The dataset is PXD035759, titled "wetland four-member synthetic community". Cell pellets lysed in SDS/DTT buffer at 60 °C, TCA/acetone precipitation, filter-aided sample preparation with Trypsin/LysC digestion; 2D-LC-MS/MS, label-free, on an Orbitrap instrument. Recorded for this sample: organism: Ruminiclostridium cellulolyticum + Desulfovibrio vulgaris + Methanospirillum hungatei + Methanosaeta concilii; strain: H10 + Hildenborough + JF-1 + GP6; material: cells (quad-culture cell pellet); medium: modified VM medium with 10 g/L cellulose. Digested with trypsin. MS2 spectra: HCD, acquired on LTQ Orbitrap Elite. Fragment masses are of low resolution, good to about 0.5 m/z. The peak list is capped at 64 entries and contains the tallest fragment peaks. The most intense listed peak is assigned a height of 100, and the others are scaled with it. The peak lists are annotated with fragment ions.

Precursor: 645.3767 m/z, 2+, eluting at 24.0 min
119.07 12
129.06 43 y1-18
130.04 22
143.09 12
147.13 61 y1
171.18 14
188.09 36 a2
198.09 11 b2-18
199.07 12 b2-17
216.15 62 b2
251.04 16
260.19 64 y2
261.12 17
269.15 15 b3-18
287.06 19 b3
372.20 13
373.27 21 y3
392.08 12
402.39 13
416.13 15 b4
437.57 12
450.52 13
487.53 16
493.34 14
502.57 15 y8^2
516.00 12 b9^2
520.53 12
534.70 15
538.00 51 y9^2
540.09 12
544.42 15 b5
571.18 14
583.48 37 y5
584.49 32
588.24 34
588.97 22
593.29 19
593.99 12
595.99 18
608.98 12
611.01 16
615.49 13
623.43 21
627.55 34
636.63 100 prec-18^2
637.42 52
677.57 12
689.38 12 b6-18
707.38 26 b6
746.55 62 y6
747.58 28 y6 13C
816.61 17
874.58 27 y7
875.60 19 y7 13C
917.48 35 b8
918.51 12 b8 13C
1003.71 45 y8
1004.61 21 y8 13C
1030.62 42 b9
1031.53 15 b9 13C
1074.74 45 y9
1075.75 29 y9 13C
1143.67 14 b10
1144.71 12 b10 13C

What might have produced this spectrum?
NTAEKYPLILK
Match confidence: very high, 99%

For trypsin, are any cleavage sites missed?
1: after K5.

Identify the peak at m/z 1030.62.
m/z 1030.62 is due to b9, that is, the first 9 residues (NTAEKYPLI), charge 1+.